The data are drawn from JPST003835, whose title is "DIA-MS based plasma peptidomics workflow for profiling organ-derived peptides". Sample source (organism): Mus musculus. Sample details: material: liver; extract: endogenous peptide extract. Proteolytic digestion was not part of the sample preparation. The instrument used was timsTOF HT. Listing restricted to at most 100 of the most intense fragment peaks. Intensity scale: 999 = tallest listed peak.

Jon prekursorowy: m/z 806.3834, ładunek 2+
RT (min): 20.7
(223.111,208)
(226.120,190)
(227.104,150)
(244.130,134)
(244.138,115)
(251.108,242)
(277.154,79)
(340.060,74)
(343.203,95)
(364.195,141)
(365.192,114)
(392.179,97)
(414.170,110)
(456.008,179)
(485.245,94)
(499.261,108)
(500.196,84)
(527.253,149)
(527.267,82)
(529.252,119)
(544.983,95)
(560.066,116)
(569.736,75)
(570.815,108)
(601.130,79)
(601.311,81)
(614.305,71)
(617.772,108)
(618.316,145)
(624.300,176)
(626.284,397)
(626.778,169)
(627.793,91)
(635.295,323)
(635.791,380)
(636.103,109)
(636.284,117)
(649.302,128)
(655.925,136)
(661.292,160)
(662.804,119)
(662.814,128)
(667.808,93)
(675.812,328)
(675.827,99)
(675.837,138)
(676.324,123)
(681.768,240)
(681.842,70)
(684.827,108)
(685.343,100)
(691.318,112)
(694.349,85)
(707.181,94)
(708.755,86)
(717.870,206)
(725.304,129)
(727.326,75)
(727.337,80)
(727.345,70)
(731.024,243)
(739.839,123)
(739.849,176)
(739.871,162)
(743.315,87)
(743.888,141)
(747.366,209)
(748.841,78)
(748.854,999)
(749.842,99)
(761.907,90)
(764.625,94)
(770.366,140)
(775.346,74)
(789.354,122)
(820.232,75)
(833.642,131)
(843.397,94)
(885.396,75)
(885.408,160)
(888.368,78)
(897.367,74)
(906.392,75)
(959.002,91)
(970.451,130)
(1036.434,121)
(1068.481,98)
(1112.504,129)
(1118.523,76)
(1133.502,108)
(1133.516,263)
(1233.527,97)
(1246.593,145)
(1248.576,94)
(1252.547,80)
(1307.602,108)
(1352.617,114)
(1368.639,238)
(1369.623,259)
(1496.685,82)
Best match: SYIYDKDPEGTVQP
Conf.: 0.99
Monoisotopic mass: 1610.7464 Da
Mass error: +3.6 ppm
Intensity explained: 34%
Backbone bonds with an ion: 8 of 13
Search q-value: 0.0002
Source protein: Cysteine-rich protein 2 (Crip2, Q9DCT8)
Protein positions: 195-208
Precursor neutral mass: 1610.752 Da
Order not fixed by the main ion series: S1-Y2, D5-K6, P8-T11
Annotated peaks: 223.111 a2 | 226.120 y2-18 | 227.104 y2-17 | 244.130 y2 | 251.108 b2 | 343.203 y3 | 364.195 b3 | 499.261 a4 | 527.253 b4 | 626.284 b11-18^2+ | 626.778 b11-17^2+ | 635.295 b11^2+ | 675.812 b12-18^2+ | 684.827 b12^2+ | 739.839 b13-18^2+ | 748.854 b13^2+ | 770.366 b6 | 885.396 b7 | 1068.481 y10-17 | 1248.576 y11 | 1252.547 b11-17 | 1368.639 b12 | 1496.685 b13